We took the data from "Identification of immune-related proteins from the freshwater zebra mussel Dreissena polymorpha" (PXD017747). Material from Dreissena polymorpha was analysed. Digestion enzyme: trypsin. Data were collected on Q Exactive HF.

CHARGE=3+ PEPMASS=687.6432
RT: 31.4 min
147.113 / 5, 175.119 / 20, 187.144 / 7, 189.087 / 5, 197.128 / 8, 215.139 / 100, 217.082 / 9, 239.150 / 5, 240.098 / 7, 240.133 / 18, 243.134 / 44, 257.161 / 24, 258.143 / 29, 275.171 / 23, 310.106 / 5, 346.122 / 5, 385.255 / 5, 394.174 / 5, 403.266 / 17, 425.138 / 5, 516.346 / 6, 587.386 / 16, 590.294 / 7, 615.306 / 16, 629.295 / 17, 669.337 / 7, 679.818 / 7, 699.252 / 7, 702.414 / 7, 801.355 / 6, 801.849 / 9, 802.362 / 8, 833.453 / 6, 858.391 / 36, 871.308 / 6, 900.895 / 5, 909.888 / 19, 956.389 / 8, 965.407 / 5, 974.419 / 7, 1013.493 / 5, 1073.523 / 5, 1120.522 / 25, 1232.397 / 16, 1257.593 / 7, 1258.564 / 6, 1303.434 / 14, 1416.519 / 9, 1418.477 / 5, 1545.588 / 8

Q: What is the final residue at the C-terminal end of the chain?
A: Lysine [K].

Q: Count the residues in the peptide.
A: 18 residues in total.

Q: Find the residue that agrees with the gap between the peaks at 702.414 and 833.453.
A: The spacing of 131.039 matches methionine (M), whose residue mass is 131.040.

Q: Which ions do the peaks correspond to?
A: y1 (147.113); ES-CO internal (189.087); a2 (215.139); ES internal (217.082); b2 (243.134); y2-H2O (257.161); y2-NH3 (258.143); y2 (275.171); ESQ(deam) internal (346.122); y3-H2O (385.255); y3 (403.266); HGDD internal (425.138); y4 (516.346); y5 (587.386); y11^2+ (629.295); y12^2+ (679.818); y6 (702.414); y14^2+ (801.849); y7 (833.453); y16-H2O^2+ (900.895); y16^2+ (909.888); y17-H2O^2+ (965.407); y17^2+ (974.419); y10 (1120.522); y11 (1257.593); b14 (1545.588)

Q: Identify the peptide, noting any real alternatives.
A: LESQ(deam)EDTHGDDMDALKQK
ID confidence: 95%

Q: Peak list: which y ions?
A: y1, y2, y3, y4, y5, y6, y7, y10, y11, y12, y14, y16 and y17.

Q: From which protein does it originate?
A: Superoxide dismutase copper/zinc binding domain-containing protein (DPMN_117744, A0A9D4JL19), residues 38 to 55.

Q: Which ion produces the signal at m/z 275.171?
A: The peak at m/z 275.171 is y2: the last 2 residues (QK), charge 1+.

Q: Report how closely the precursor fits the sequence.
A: We calculate m/z 687.6408, so the error is +3.6 ppm.